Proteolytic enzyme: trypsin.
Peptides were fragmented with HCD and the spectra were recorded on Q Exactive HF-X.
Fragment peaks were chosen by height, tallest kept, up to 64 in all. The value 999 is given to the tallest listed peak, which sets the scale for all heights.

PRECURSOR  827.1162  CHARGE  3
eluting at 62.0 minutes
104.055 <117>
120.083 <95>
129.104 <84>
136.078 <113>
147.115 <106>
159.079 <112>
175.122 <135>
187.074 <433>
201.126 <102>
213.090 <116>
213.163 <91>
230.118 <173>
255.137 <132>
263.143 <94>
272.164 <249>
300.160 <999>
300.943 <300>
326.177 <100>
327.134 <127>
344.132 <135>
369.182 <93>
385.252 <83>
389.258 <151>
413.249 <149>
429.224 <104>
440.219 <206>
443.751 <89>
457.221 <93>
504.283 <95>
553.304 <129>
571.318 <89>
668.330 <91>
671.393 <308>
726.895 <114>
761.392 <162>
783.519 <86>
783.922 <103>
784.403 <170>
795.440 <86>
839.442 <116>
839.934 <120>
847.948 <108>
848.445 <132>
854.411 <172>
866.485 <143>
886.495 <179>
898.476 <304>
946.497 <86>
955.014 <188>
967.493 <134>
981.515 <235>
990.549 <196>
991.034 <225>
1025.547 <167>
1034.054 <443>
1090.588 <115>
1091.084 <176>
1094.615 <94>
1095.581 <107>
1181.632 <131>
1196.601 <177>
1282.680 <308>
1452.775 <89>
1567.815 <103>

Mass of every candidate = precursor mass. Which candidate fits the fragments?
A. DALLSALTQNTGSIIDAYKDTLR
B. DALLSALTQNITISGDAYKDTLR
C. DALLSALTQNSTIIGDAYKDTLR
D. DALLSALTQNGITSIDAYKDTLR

Select D (DALLSALTQNGITSIDAYKDTLR).

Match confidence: 99%
Peaks accounted for:
ion	m/z
b3	300.160
y19++	1034.054
b2	187.074
y11	1282.680
y16++	898.476
a3	272.164
y8	981.515
y18++	990.549
y17++	955.014
y20++ isotope	1091.084
TQ internal	230.118
y19-NH3++	1025.547
y3	389.258
b4	413.249
y7	866.485
y1	175.122
y15++ isotope	848.445
y10	1181.632
b6-H2O	553.304
y15-NH3++	839.442
y20++	1090.588
y13++	726.895
immonium Y	136.078
a2	159.079
y15++	847.948
y14++	783.922
LS internal	201.126
y4	504.283
y9	1094.615
y13	1452.775
b6	571.318
y6	795.440
y17-NH3++	946.497
a4	385.252
Another precursor seems to contribute: MPDITQIWFEASSK (2+, m/z 826.91): y1 147.115, b3 344.132, b4 457.221, y6 668.330, y7 854.411